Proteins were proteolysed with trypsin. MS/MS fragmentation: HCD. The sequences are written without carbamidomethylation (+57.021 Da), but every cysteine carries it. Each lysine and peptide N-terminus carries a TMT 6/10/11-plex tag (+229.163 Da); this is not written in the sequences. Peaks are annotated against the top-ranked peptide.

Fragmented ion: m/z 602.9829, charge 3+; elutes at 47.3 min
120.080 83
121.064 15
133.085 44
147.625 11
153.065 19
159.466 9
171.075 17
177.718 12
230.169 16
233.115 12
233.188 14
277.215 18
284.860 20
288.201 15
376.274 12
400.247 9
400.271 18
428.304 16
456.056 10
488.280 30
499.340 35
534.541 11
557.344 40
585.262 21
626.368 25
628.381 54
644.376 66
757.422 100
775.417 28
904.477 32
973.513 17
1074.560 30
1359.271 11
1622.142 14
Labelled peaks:
m/z 230.169: whole tag
m/z 288.201: y2+
m/z 428.304: b2+
m/z 488.280: y4+
m/z 557.344: b3+
m/z 626.368: b4-H2O+
m/z 644.376: b4+
m/z 775.417: b5+
Best match: VVESMQSTLDAEIR
Certainty: confident
Modified residues: only the fixed ones | Precursor mass error: -7.0 ppm | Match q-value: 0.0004 | Observed mass: 1805.927 Da | Order not shown by the fragments: V1-V2, Q6-D10, A11-E12, I13-R14